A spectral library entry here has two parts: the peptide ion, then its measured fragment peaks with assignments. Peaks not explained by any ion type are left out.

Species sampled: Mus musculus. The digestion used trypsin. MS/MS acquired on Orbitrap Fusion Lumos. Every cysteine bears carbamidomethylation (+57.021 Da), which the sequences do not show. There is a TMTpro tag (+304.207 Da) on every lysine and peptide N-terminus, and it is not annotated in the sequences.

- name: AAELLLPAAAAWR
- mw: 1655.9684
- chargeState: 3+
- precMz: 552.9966
M/Z	Relative	label
141.102	6	internal PA-CO
158.092	1	y1-NH3
159.092	5	Imm-W
169.097	7	internal PA
175.119	7	y1
240.134	7	internal PAA
258.124	2	internal AW
305.214	5	whole tag
311.171	6	internal PAAA
344.172	4	y2-NH3
348.257	2	a1
361.197	2	y2
376.252	7	b1
382.209	5	internal PAAAA
415.209	2	y3-NH3
432.235	4	y3
447.289	8	b2
503.273	6	y4
548.337	4	a3
568.288	2	internal PAAAAW
574.310	20	y5
576.331	54	b3
645.347	22	y6
661.420	7	a4
689.415	76	b4
725.373	4	y7-NH3
742.399	100	y7
774.504	4	a5
802.499	38	b5
855.483	7	y8
915.582	3	b6
968.567	2	y9
Reliability: 99%

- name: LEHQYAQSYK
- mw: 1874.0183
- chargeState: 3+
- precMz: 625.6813
M/Z	Relative	label
110.071	100	Imm-H
136.075	28	Imm-Y
305.214	41	whole tag
342.703	20	b3(2+)
406.233	9	y4-H2O(2+)
406.733	42	b4(2+)
418.298	15	b1
451.320	51	y1
547.341	52	b2
656.404	8	a3
684.400	25	b3
701.416	16	y3
812.453	7	b4
829.475	11	y4
Reliability: 99%

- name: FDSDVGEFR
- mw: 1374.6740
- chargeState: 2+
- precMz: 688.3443
M/Z	Relative	label
120.081	61	Imm-F
158.092	19	y1-NH3
175.119	76	y1
305.161	20	y2-NH3
305.214	84	whole tag
322.187	67	y2
452.283	16	b1
567.310	9	b2
607.319	100	y5
769.368	38	b4
809.377	57	y7
925.455	10	b6
Reliability: 99%

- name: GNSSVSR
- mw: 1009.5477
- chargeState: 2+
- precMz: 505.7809
M/Z	Relative	label
112.087	3	Imm-R-NH3
158.092	6	y1-NH3
175.119	24	y1
245.124	8	y2-NH3
262.151	4	y2
305.215	1	whole tag
344.193	2	y3-NH3
361.220	2	y3
362.236	2	b1
448.252	2	y4
476.279	4	b2
496.776	8	prec-H2O(2+)
497.267	1	prec-NH3(2+)
535.284	3	y5
545.301	2	b3-H2O
563.311	7	b3
622.348	3	a4
632.299	3	y6-NH3
632.333	8	b4-H2O
649.328	2	y6
650.344	17	b4
721.417	4	a5
749.412	7	b5
1010.556	100	prec
Reliability: 99%

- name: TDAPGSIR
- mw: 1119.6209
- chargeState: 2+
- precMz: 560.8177
M/Z	Relative	label
112.087	4	Imm-R-NH3
158.092	7	y1-NH3
175.119	50	y1
224.103	5	internal PGS-H2O
242.113	6	internal PGS
271.176	4	y2-NH3
288.202	3	y2
305.214	21	whole tag
355.197	4	internal PGSI
415.230	3	y4-NH3
512.282	19	y5-NH3
521.288	21	b2
529.308	14	y5
582.335	8	y6-H2O
583.319	7	y6-NH3
592.325	17	b3
600.345	100	y6
715.372	5	y7
746.399	7	b5
805.434	4	a6
815.420	8	b6-H2O
833.431	7	b6
1120.633	52	prec
Reliability: 99%